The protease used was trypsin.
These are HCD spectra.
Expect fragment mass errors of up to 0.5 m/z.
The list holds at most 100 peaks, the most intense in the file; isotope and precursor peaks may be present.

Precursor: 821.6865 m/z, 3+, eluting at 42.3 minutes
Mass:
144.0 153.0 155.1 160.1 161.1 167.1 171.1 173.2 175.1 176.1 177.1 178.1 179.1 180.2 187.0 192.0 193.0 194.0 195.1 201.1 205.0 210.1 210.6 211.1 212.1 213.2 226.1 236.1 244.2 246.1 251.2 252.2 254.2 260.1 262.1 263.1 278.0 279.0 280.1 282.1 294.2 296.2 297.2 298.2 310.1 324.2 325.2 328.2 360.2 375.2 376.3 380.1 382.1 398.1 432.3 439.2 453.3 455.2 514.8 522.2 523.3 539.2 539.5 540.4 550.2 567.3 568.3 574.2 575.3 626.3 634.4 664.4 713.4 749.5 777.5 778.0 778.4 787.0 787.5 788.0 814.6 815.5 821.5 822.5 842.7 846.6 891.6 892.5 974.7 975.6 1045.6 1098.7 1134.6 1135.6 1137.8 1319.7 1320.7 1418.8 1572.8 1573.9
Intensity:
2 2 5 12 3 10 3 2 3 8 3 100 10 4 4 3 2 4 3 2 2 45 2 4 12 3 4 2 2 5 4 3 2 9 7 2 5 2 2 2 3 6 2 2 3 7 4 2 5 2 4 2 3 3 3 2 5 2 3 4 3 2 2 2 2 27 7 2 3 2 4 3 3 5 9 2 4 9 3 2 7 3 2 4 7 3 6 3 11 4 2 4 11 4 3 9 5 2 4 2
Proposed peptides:
#1 (cam)-HEENPINPGVGQC(cam)C(cam)TSSYSNR (confidence 60%)
#2 H(cam)EENPINPGVGQC(cam)C(cam)TSSYSNR (confidence 10%)
The fragments leave the site open.
Assigned peaks (top candidate): a1 at 167.1; y1 at 175.1; a2 at 296.2; b2 at 324.2; y3 at 376.3; b3 at 453.3; b4 at 567.3; b4 isotope at 568.3; y5 at 626.3; b5 at 664.4; y6 at 713.4; b6 at 777.5; y14++ at 787.0; y7 at 814.6; y7 isotope at 815.5; y8 at 974.7; y8 isotope at 975.6; b9 at 1045.6; y9 at 1134.6; y9 isotope at 1135.6; y11 at 1319.7; y11 isotope at 1320.7; y12 at 1418.8; y14 at 1572.8; y14 isotope at 1573.9